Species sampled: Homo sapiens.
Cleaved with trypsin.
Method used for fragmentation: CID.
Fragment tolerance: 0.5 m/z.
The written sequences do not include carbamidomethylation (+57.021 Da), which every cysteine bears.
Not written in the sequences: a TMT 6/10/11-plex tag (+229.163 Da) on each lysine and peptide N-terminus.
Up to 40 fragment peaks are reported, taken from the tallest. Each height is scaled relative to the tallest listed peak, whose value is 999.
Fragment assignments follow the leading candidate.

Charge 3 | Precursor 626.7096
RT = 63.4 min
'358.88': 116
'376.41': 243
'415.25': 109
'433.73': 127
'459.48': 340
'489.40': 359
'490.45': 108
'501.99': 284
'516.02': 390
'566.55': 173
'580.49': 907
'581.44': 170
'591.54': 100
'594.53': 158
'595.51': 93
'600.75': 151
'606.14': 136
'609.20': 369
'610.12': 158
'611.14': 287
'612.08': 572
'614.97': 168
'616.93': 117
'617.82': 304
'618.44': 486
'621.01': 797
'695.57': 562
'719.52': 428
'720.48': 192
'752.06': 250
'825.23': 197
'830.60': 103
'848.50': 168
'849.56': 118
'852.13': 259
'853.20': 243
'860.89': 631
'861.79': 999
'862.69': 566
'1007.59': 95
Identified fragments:
358.88 → b2^2
376.41 → y1
459.48 → b4^2
489.40 → y2
490.45 → y2 M+1
516.02 → b5^2
580.49 → b6^2
618.44 → y3
621.01 → precursor-H2O^3
695.57 → b8^2
719.52 → y4
720.48 → y4 M+1
752.06 → b9^2
848.50 → y5
849.56 → y5 M+1
Call: KESNLETELK
P(correct): 0.99
Monoisotopic mass: 1877.1078 Da
Error: -0.5 ppm
Share of listed intensity explained: 45%
Precursor neutral mass: 1877.107 Da
Residues the ladder does not order: K1-E2, S3-N4